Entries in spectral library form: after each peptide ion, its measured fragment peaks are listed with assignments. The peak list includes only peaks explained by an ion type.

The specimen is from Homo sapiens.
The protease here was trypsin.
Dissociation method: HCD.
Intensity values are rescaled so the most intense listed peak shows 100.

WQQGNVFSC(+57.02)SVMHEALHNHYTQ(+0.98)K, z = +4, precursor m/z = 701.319
110.072	17	Imm-H
120.081	69	Imm-F
129.102	11	y1-H2O
130.086	8	y1-NH3
133.043	7	Imm-C(cam)
136.076	13	Imm-Y
147.113	13	y1
159.092	100	Imm-W
172.072	15	int GN
186.088	7	int QG
271.141	7	int GNV
287.151	6	a2
298.119	32	b2-NH3
300.131	10	int QGN
315.145	32	b2
377.203	11	y3
399.197	7	int QGNV
540.268	10	y4
597.238	6	b5-NH3
648.290	8	y16^3+
689.827	16	y11^2+
696.306	11	b6-NH3
697.312	19	y17^3+
713.335	11	b6
755.350	15	y12^2+
791.367	12	y6
848.399	23	y14^2+
963.412	8	y16-NH3^2+
971.931	46	y16^2+
1036.455	7	y17-H2O^2+
1036.956	11	y17-NH3^2+
1045.466	38	y17^2+
1095.515	6	y9-NH3
1112.542	8	y9
Est. probability: 0.98

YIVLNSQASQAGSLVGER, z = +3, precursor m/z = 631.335
136.076	47	Imm-Y
175.119	22	y1
198.087	4	int SQ-H2O
200.105	6	int QA
216.098	21	int SQ
228.134	6	int LN
249.160	79	a2
277.155	55	b2
287.136	14	y2-NH3
330.140	8	int NSQ
361.183	48	y3
376.225	22	b3
443.230	7	y4-NH3
460.252	45	y4
573.330	31	y5
660.368	8	y6
717.391	100	y7
788.425	84	y8
899.453	9	y9-NH3
916.480	24	y9
976.517	9	b9
1003.518	11	y10
1074.558	11	y11
1075.557	13	y11 isotope
Est. probability: 0.99